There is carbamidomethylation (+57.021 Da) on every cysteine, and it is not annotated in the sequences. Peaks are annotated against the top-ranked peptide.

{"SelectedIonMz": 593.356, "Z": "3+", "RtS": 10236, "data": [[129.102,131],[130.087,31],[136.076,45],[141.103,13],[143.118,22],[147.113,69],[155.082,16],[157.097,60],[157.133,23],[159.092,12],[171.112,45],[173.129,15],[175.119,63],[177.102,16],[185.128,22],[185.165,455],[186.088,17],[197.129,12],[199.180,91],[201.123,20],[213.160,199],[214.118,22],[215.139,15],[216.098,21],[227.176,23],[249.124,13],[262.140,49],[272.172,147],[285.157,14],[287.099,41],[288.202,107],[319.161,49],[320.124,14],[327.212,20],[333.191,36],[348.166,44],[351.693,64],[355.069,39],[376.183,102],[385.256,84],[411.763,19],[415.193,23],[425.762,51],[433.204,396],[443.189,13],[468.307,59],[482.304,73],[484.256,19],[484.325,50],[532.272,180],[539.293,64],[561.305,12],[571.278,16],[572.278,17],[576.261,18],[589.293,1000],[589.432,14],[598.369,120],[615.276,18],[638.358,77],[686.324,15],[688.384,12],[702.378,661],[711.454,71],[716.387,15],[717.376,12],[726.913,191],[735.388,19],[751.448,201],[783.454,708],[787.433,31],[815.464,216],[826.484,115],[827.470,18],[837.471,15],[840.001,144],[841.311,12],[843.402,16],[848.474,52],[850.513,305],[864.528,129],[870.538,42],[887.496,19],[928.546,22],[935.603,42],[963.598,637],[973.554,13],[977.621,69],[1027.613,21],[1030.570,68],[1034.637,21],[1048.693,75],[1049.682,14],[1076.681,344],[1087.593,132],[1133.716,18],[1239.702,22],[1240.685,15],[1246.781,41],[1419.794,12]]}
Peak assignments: y1-18 129.102, y1-17 130.087, int(LG-28) 143.118, y1 147.113, int(GV) 157.097, int(LG) 171.112, a2 185.165, int(LL-28) 199.180, b2 213.160, int(GVG) 214.118, int(LL) 227.176, y2 262.140, int(GGGD) 287.099, y3 319.161, int(LGR) 327.212, y8^2 351.693, y4 376.183, y5-18 415.193, b8^2 425.762, y5 433.204, b9^2 482.304, y6 532.272, y7-18 571.278, y7 589.293, y8 702.378, y15^2 726.913, b7 751.448, y16^2 783.454, y9 815.464, y17^2 840.001, b8 850.513, y10 928.546, a9 935.603, b9 963.598, y11 1027.613, a10 1048.693, b10 1076.681, y13 1239.702, b12 1246.781
Ranking:
* VLLGRPDVLIIGVGGGDK: 0.99
PTMs: none
Chemical formula: C80H140N22O23
Share of listed intensity explained: 75%
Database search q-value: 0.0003

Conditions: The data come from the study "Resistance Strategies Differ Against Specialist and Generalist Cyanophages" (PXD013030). Sample conditions: organism: Synechococcus; treatment: cyanophage infection. Protease used: trypsin. Peptides were fragmented with HCD and the spectra were recorded on Q Exactive.